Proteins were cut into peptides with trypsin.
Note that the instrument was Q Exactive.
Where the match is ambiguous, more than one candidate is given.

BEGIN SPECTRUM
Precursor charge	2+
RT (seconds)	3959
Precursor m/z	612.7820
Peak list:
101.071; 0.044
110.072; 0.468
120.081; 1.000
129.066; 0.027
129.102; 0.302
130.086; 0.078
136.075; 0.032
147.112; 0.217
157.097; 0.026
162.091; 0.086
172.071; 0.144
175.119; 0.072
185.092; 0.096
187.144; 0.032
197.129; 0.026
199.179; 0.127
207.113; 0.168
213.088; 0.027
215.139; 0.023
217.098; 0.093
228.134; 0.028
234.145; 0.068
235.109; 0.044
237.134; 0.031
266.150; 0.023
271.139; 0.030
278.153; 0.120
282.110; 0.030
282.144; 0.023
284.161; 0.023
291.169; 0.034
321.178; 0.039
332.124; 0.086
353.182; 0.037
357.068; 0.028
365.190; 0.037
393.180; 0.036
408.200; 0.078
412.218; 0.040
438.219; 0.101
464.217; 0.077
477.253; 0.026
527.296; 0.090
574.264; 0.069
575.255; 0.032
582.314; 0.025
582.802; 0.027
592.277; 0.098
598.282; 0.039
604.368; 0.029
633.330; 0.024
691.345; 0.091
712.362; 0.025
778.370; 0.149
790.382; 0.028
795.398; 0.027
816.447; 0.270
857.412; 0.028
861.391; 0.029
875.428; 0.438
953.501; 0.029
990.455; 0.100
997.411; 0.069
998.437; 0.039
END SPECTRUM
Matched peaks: 101.071 is Imm-Q, 120.081 is Imm-F, 129.102 is y1-H2O, 130.086 is y1-NH3, 147.112 is y1, 157.097 is int. PS-CO, 185.092 is int. PS, 207.113 is a2, 213.088 is int. DP, 217.098 is b2-H2O, 228.134 is int. VQ, 235.109 is b2, 266.150 is int. PSV-H2O, 278.153 is y2, 284.161 is int. PSV, 332.124 is b3-H2O, 393.180 is y3, 412.218 is int. PSVQ, 438.219 is y8^2, 464.217 is y4, 574.264 is y5-H2O, 575.255 is y5-NH3, 592.277 is y5, 598.282 is int. PSVQAD, 691.345 is y6, 778.370 is y7, 857.412 is y8-H2O, 875.428 is y8, 990.455 is y9
First choice: FSDPSVQADMK
Est. probability: 0.99
Mods: none; Error: +0.2 ppm; Intensity explained: 62%; Order taken from the database: F1-S2